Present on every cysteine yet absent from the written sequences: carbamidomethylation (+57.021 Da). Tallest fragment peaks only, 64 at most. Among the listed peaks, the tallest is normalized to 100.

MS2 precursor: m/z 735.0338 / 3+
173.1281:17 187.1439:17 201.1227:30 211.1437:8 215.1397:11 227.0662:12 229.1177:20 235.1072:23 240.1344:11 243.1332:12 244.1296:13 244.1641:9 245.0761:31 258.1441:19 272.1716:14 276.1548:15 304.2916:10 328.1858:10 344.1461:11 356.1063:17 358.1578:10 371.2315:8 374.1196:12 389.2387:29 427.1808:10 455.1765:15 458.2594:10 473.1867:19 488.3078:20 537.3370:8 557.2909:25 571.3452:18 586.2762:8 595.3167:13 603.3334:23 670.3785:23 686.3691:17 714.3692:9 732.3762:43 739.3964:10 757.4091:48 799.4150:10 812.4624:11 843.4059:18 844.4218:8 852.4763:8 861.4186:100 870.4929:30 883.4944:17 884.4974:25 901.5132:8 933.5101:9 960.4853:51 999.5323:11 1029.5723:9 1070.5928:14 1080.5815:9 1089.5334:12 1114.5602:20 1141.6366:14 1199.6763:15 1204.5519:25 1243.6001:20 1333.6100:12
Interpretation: SLKELDALEDEVEEDVLEK (99%)
PTMs: none | Molecular formula: C94H155N21O39 | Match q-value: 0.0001 | Protein: Putative phosducin (TGGT1_246100, S7W9G8) | Measured neutral mass: 2202.080 Da | Order not shown by the fragments: S1-L2, K3-E4, E18-K19
Peak annotations: a2 at 173.1281; b2 at 201.1227; EL-CO internal at 215.1397; ED-H2O internal at 227.0662; LD internal at 229.1177; EL internal at 243.1332; ED internal at 245.0761; y2-H2O at 258.1441; y2 at 276.1548; DVL internal at 328.1858; DEV internal at 344.1461; EDE-H2O internal at 356.1063; ELD internal at 358.1578; y3-H2O at 371.2315; EDE internal at 374.1196; y3 at 389.2387; b4 at 458.2594; EDEV internal at 473.1867; y4 at 488.3078; b5 at 571.3452; y5 at 603.3334; b6 at 686.3691; y6-H2O at 714.3692; y6 at 732.3762; b7-H2O at 739.3964; b7 at 757.4091; y7-H2O at 843.4059; b8-H2O at 852.4763; y7 at 861.4186; b8 at 870.4929; y8 at 960.4853; b9 at 999.5323; y9 at 1089.5334; b10 at 1114.5602; y10 at 1204.5519; b11 at 1243.6001; y11 at 1333.6100

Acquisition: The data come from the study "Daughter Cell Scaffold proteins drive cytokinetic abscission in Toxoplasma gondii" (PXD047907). Organism(s): Toxoplasma gondii GT1. Experimental condition: material: tachyzoites. enzyme=trypsin. Acquisition instrument: Q Exactive.